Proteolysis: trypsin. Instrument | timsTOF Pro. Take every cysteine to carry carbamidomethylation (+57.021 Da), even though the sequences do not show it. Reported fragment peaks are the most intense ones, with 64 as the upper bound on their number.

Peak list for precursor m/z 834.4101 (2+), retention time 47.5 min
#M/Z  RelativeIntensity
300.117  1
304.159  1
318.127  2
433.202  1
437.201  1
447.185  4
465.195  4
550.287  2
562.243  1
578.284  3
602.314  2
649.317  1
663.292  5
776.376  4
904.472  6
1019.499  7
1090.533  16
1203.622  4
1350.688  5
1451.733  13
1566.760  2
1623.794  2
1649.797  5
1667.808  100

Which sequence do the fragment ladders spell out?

The precursor is at m/z 834.4101, its charge is 2+, and its neutral mass is 1666.806 Da.

From the C-terminus, the y series, with water plus one proton (19.018) as its origin:
y2 304.159: +285.141 = a gap that may be E + R, or V + W (this step gives no order)
y3 433.202: +129.043 = E
y4 562.243: +129.041 = E
y5 663.292: +101.049 = T
y6 776.376: +113.084 = L/I
y7 904.472: +128.096 = K
y8 1019.499: +115.027 = D
y9 1090.533: +71.034 = A
y10 1203.622: +113.089 = L/I
y11 1350.688: +147.066 = F
y12 1451.733: +101.045 = T
y13 1566.760: +115.027 = D
From the end of the y ladder to the whole peptide (MH+): 101.05 = T

Start at 1.007 (a proton) and follow the b series from the N-terminus:
b 318.127: +317.120 = a gap that may be M + W (this step gives no order)
b 465.195: +147.068 = F
b 578.284: +113.089 = L/I
b 649.317: +71.033 = A

From these steps alone: TDTFLADKLTEE<gap 285.141>. I and L are not distinguished.

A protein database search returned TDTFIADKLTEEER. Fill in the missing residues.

285.141 Da is ER, whose residues add up to 285.144.
Whole peptide: calculated 1666.805 Da, measured 1666.806.

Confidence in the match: secure, 99%
Peak labels: 300.117 b3-H2O, 304.159 y2, 318.127 b3, 433.202 y3, 437.201 a4, 447.185 b4-H2O, 465.195 b4, 550.287 a5, 562.243 y4, 578.284 b5, 602.314 y10^2+, 649.317 b6, 663.292 y5, 776.376 y6, 904.472 y7, 1019.499 y8, 1090.533 y9, 1203.622 y10, 1350.688 y11, 1451.733 y12, 1566.760 y13, 1667.808 precursor